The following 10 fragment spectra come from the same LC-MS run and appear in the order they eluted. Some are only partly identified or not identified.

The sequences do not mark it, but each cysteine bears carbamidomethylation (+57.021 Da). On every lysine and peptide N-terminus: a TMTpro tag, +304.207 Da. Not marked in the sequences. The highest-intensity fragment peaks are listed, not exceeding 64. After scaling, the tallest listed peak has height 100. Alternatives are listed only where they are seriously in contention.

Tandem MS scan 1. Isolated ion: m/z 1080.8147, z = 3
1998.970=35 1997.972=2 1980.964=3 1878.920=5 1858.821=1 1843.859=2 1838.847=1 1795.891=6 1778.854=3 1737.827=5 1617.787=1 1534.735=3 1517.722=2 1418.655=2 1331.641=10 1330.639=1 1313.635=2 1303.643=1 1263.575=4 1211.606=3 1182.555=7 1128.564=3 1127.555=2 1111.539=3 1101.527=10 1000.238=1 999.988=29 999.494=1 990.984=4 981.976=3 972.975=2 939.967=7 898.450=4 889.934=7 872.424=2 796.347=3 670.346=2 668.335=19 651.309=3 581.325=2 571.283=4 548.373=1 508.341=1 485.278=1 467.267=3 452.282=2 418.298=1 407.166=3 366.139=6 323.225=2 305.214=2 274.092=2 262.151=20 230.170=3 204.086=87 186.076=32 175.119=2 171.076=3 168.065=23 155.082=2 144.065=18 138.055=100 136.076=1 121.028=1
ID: FENQTGFPPPDSR plus an N-glycan near 1445 Da; its composition is open
Probability: 90%
Could also be: none found
Ion assignments:
  175.119 y1
  262.151 y2
  571.283 y5
  668.335 y6
  872.424 y8
  1101.527 y10
  452.282 b1
  581.325 b2
  1128.564 b7
  1534.735 b11
  651.309 y6-NH3
  1111.539 b7-NH3
  1517.722 b11-NH3
  138.055 HexNAc fragment oxonium
  144.065 HexNAc fragment oxonium
  168.065 HexNAc-2H2O oxonium
  186.076 HexNAc-H2O oxonium
  204.086 HexNAc oxonium
  366.139 HexHexNAc oxonium
  898.450 Y0^2
  999.988 Y1^2
  1182.555 Y3^2
  1263.575 Y4^2
  1795.891 Y0
  1998.970 Y1
  305.214 tag ion

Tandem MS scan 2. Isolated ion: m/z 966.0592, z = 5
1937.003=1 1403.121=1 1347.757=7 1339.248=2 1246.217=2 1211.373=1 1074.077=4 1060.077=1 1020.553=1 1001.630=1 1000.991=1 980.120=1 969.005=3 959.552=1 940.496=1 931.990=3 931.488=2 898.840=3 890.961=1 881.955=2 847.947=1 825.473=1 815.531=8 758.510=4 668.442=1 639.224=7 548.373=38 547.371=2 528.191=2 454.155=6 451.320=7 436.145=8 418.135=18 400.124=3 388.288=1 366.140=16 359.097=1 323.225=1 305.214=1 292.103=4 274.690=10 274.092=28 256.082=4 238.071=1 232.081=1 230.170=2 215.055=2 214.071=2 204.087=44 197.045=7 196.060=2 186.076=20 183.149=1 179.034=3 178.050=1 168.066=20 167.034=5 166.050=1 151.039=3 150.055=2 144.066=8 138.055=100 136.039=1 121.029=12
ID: LHINHNNLTESVGPLPK, glycosylated (about 2335 Da of glycan, composition uncertain)
Probability: 90%
Could also be: none found
Ion assignments:
  451.320 y1
  548.373 y2
  274.690 y2^2
  758.510 y4
  815.531 y5
  1001.630 y7
  668.442 b3
  138.055 HexNAc fragment oxonium
  144.066 HexNAc fragment oxonium
  168.066 HexNAc-2H2O oxonium
  186.076 HexNAc-H2O oxonium
  204.087 HexNAc oxonium
  366.140 HexHexNAc oxonium
  528.191 Hex2HexNAc oxonium
  898.840 Y1^3
  1020.553 Y3^3
  1246.217 Y0^2
  1347.757 Y1^2
  305.214 tag ion

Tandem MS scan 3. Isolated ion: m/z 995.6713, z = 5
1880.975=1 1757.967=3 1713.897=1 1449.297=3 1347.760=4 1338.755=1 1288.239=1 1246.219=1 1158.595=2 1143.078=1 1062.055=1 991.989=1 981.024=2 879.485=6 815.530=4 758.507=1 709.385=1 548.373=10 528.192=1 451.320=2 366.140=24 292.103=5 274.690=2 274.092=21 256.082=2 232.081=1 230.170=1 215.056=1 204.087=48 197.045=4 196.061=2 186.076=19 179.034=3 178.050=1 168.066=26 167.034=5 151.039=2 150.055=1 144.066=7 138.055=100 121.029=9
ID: LHINHNN(+2481.89)LTESVGPLPK via the M+1 peak
Probability: 90%
Could also be: none found
Order not fixed by the main ion series: L1-V12, P14-L15
Ion assignments:
  451.320 y1
  548.373 y2
  274.690 y2^2
  758.507 y4
  815.530 y5
  138.055 HexNAc fragment oxonium
  144.066 HexNAc fragment oxonium
  168.066 HexNAc-2H2O oxonium
  186.076 HexNAc-H2O oxonium
  204.087 HexNAc oxonium
  274.092 NeuAc-H2O oxonium
  292.103 NeuAc oxonium
  366.140 HexHexNAc oxonium
  528.192 Hex2HexNAc oxonium
  1246.219 Y0^2
  1347.760 Y1^2
  1449.297 Y2^2

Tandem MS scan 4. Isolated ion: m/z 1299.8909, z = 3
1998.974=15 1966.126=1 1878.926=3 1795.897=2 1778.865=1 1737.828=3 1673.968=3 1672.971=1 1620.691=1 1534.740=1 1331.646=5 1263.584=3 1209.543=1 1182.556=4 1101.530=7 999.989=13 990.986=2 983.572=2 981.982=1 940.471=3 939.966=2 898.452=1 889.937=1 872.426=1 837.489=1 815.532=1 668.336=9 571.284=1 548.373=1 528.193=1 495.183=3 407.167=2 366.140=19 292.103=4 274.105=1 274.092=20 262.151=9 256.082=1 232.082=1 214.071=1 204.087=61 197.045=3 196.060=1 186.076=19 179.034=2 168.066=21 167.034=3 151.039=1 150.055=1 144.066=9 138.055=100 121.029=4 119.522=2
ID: FENQTGFPPPDSR plus an N-glycan near 2102 Da; its composition is open
Probability: 90%
Could also be: none found
Ion assignments:
  262.151 y2
  571.284 y5
  668.336 y6
  872.426 y8
  1101.530 y10
  1534.740 b11
  138.055 HexNAc fragment oxonium
  144.066 HexNAc fragment oxonium
  168.066 HexNAc-2H2O oxonium
  186.076 HexNAc-H2O oxonium
  204.087 HexNAc oxonium
  366.140 HexHexNAc oxonium
  528.193 Hex2HexNAc oxonium
  898.452 Y0^2
  999.989 Y1^2
  1182.556 Y3^2
  1263.584 Y4^2
  1795.897 Y0
  1998.974 Y1

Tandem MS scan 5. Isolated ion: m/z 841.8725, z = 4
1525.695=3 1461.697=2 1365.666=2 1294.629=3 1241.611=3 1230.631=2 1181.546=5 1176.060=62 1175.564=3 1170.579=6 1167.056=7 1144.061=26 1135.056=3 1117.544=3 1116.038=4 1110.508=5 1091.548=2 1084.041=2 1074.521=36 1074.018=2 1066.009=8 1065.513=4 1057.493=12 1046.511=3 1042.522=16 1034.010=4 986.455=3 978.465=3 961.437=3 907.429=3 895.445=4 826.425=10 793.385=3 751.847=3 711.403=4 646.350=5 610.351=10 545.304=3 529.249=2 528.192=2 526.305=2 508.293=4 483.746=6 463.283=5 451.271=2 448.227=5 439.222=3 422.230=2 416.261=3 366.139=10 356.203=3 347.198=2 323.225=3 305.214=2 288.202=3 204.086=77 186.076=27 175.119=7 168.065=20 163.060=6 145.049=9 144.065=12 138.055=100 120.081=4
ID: no peptide assigned

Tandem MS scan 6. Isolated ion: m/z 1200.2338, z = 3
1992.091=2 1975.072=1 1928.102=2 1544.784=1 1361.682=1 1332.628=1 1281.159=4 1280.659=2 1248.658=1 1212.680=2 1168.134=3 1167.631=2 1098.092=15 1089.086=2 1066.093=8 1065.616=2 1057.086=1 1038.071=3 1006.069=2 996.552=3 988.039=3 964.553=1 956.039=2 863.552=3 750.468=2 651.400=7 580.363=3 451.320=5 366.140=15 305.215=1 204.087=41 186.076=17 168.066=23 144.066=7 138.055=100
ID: NM(+15.99)TLFSDLVAEK with an N-glycan of about 1607 Da, composition not settled
Probability: 90%
Could also be: none found
Ion assignments:
  451.320 y1
  580.363 y2
  651.400 y3
  750.468 y4
  863.552 y5
  1065.616 y7
  1212.680 y8
  138.055 HexNAc fragment oxonium
  144.066 HexNAc fragment oxonium
  168.066 HexNAc-2H2O oxonium
  186.076 HexNAc-H2O oxonium
  204.087 HexNAc oxonium
  366.140 HexHexNAc oxonium
  996.552 Y0^2
  1098.092 Y1^2
  1280.659 Y3^2
  1361.682 Y4^2
  1992.091 Y0
  305.215 tag ion
  1281.159 Y3^2 isotope

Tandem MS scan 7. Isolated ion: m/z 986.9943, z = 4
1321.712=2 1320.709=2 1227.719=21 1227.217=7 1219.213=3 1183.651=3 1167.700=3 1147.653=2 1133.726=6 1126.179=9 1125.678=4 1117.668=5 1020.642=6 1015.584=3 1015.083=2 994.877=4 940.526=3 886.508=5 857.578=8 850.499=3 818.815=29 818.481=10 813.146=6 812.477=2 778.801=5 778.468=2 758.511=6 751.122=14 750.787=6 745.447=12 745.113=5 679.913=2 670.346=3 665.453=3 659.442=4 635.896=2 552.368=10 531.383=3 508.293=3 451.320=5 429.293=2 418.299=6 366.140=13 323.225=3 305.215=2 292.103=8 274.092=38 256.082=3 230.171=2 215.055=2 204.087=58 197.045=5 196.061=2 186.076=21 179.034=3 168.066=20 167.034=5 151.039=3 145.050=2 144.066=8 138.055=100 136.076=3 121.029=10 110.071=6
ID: LLQVVYLHSNNITK plus an N-glycan near 1695 Da; its composition is open
Probability: 90%
Could also be: none found
Ion assignments:
  451.320 y1
  552.368 y2
  665.453 y3
  418.299 b1
  531.383 b2
  659.442 b3
  758.511 b4
  857.578 b5
  1020.642 b6
  1133.726 b7
  635.896 b8^2
  138.055 HexNAc fragment oxonium
  144.066 HexNAc fragment oxonium
  168.066 HexNAc-2H2O oxonium
  186.076 HexNAc-H2O oxonium
  204.087 HexNAc oxonium
  274.092 NeuAc-H2O oxonium
  292.103 NeuAc oxonium
  366.140 HexHexNAc oxonium
  750.787 Y0^3
  818.481 Y1^3
  1125.678 Y0^2
  1227.217 Y1^2
  110.071 Imm-H
  136.076 Imm-Y
  305.215 tag ion
  751.122 Y0^3 isotope
  1126.179 Y0^2 isotope

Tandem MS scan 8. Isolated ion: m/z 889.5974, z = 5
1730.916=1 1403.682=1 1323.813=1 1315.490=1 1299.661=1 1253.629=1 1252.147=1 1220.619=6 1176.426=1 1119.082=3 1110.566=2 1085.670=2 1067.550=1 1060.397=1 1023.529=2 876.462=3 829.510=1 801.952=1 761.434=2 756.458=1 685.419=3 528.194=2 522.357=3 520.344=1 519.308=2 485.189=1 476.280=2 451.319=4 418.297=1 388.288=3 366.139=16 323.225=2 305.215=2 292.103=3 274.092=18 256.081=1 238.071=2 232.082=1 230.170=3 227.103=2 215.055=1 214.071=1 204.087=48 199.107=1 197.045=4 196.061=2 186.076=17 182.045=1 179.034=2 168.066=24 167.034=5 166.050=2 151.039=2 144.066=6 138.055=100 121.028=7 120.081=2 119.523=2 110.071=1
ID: VDLEDFEN(+2204.77)NTAYAK via the M+2 peak
Probability: 90%
Could also be: none found
Order not fixed by the main ion series: V1-D2, L3-E4, E7-T10
Ion assignments:
  451.319 y1
  522.357 y2
  685.419 y3
  756.458 y4
  519.308 b2
  761.434 b4
  876.462 b5
  1023.529 b6
  138.055 HexNAc fragment oxonium
  144.066 HexNAc fragment oxonium
  168.066 HexNAc-2H2O oxonium
  186.076 HexNAc-H2O oxonium
  204.087 HexNAc oxonium
  274.092 NeuAc-H2O oxonium
  292.103 NeuAc oxonium
  366.139 HexHexNAc oxonium
  528.194 Hex2HexNAc oxonium
  1119.082 Y0^2
  1220.619 Y1^2
  120.081 Imm-F
  305.215 tag ion

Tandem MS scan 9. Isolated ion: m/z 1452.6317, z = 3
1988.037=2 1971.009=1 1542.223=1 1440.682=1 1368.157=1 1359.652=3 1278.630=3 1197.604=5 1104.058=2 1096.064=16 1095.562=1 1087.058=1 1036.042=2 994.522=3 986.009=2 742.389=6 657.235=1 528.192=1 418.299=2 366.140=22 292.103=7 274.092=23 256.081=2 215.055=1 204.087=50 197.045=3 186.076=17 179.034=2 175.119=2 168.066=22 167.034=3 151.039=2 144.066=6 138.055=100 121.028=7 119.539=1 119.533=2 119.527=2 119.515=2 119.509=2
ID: LAN(+2366.83)LTQGEDQYYLR via the M+1 peak
Probability: 90%
Could also be: none found
Order not fixed by the main ion series: A2-D9, Q10-L13
Ion assignments:
  175.119 y1
  742.389 y5
  418.299 b1
  138.055 HexNAc fragment oxonium
  144.066 HexNAc fragment oxonium
  168.066 HexNAc-2H2O oxonium
  186.076 HexNAc-H2O oxonium
  204.087 HexNAc oxonium
  274.092 NeuAc-H2O oxonium
  292.103 NeuAc oxonium
  366.140 HexHexNAc oxonium
  528.192 Hex2HexNAc oxonium
  657.235 HexHexNAcNeuAc oxonium
  994.522 Y0^2
  1096.064 Y1^2
  1197.604 Y2^2
  1278.630 Y3^2
  1359.652 Y4^2
  1440.682 Y5^2
  1988.037 Y0

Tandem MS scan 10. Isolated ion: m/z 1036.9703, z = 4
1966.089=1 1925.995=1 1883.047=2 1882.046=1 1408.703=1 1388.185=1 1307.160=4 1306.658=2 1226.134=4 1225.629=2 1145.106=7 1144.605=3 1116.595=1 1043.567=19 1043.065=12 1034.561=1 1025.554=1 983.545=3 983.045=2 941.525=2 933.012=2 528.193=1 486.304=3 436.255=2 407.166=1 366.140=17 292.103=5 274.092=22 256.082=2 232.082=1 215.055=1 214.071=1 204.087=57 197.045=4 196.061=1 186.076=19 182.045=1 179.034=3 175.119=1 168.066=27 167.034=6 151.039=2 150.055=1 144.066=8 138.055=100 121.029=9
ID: MIENGSLSFLPTLR with an N-glycan of about 2263 Da, composition not settled
Probability: 90%
Could also be: none found
Ion assignments:
  175.119 y1
  486.304 y4
  436.255 b1
  138.055 HexNAc fragment oxonium
  144.066 HexNAc fragment oxonium
  168.066 HexNAc-2H2O oxonium
  186.076 HexNAc-H2O oxonium
  204.087 HexNAc oxonium
  274.092 NeuAc-H2O oxonium
  292.103 NeuAc oxonium
  366.140 HexHexNAc oxonium
  528.193 Hex2HexNAc oxonium
  941.525 Y0^2
  1043.065 Y1^2
  1144.605 Y2^2
  1225.629 Y3^2
  1306.658 Y4^2
  1882.046 Y0
  1043.567 Y1^2 isotope
  1145.106 Y2^2 isotope
  1226.134 Y3^2 isotope
  1307.160 Y4^2 isotope
  1883.047 Y0 isotope

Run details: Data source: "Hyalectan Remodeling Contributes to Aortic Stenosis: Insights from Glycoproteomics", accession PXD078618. The sample material stems from Homo sapiens. Guanidine HCl extracts of valve leaflets; reduction, alkylation, trypsin/LysC digestion, C18 cleanup, TMTpro 16plex labelling, HILIC-Z glycopeptide enrichment into 16 fractions; nanoLC C18 on Orbitrap Ascend with HCD-alt-EThcD. The sample: material: aortic valve leaflet; extract: guanidine HCl extract, glycopeptide enriched (HILIC-Z); multiplexed groups: control valve, noncalcified and calcified regions of diseased valve, pooled reference. The protein sample was treated with trypsin for digestion. Acquisition details: instrument Orbitrap Ascend, fragmentation HCD.